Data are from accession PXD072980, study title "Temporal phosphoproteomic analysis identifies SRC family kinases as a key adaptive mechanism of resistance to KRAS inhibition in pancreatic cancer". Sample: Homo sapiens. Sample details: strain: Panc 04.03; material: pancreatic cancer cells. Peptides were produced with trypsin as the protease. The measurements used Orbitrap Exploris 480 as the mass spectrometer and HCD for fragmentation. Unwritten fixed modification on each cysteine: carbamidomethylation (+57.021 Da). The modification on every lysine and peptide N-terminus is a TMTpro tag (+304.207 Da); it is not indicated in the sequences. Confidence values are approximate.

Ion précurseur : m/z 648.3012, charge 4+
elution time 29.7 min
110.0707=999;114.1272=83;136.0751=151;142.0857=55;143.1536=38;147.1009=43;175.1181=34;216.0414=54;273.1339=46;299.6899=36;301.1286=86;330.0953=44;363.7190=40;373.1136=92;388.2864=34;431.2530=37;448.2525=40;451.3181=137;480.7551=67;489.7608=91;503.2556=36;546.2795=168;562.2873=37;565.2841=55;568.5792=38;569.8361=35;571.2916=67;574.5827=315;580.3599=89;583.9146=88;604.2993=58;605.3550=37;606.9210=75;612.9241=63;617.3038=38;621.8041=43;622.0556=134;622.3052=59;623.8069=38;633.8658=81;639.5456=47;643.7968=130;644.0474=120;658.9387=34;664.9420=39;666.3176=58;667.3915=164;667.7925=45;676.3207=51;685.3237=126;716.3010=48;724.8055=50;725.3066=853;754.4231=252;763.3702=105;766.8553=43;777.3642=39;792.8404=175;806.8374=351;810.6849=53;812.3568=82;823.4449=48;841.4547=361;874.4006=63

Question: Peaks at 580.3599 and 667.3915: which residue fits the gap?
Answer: Peak-to-peak difference 87.0316; matches serine (S), residue mass 87.0320.

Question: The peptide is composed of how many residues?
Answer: It has 15 residues.

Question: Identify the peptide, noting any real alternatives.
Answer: RHQYSDY(ph)DYHSSSEK (90%) / RHQY(ph)SDYDYHSSSEK (5%)

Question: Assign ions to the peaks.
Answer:
110.07 → imm H
136.08 → imm Y
216.04 → imm Y(ph)
273.13 → internal YH-CO
299.69 → b2(2+)
301.13 → internal YH
363.72 → b3(2+)
451.32 → y1
480.76 → y6-H2O(2+)
489.76 → y6(2+)
546.28 → b6(2+)
562.29 → y7-H2O(2+)
571.29 → y7(2+)
580.36 → y2
583.91 → b10(3+)
612.92 → b11(3+)
623.81 → precursor-H3PO4(4+)
643.80 → precursor-H2O(4+)
644.05 → precursor-NH3(4+)
664.94 → y13(3+)
667.39 → y3
667.79 → b7(2+)
716.30 → b8-H2O(2+)
725.31 → b8(2+)
754.42 → y4
806.84 → b9(2+)
823.44 → y5-H2O
841.45 → y5

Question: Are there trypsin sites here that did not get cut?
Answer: The number of missed sites is 1: after R1.